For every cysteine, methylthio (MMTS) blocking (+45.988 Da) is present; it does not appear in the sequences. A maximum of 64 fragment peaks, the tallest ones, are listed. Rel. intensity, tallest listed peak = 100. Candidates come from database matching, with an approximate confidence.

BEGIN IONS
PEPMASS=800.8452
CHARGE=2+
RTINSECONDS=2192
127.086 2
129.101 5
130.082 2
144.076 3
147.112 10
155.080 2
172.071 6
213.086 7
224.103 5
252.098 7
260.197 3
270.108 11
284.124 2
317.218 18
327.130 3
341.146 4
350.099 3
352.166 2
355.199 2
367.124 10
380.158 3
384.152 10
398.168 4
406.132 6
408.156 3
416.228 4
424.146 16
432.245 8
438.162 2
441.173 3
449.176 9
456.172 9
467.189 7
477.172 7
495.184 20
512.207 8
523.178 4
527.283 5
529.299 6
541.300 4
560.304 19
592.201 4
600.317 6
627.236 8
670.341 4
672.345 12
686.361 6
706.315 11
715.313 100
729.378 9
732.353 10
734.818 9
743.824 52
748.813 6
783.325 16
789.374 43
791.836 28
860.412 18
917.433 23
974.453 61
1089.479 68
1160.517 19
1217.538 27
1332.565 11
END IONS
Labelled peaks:
mz,ion
147.112,y1
260.197,y2
317.218,y3
432.245,y4
560.304,y6
732.353,y8
789.374,y9
860.412,y10
917.433,y11
974.453,y12
1089.479,y13
1160.517,y14
1217.538,y15
1332.565,y16
715.313,y17(2+)
743.824,y18(2+)
172.071,b2
384.152,b4
441.173,b5
512.207,b6
627.236,b7
129.101,y1-H2O
734.818,y18-H2O(2+)
252.098,b3-NH3
367.124,b4-NH3
424.146,b5-NH3
495.184,b6-NH3
144.076,a2
791.836,precursor-H2O(2+)
127.086,internal GP-CO
155.080,internal GP
213.086,internal PD
270.108,internal GPD
327.130,internal GPDG
341.146,internal PDGA
456.172,internal PDGAD
Candidate: NGPDGADGGAGGDGADGLK, 99%
PTMs: none; Chemical formula: C62H97N21O29; Error: -0.2 ppm; Intensity explained: 81%; Bond coverage: 16 of 18; Source protein: HintN domain-containing protein (HPBE_LOCUS675, A0A183F3D2); Location: 437-455; Taxon: Heligmosomoides polygyrus; Measured neutral mass: 1599.676 Da; Residues the ladder does not order: G12-D13, G14-A15

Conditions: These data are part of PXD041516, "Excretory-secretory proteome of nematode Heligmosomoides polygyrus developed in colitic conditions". The sample comes from Heligmosomoides polygyrus bakeri. Sample details: material: excretory-secretory products; time: L4 stage (6 days post infection). Protein cleavage by trypsin. MS/MS acquired on LTQ Orbitrap Elite.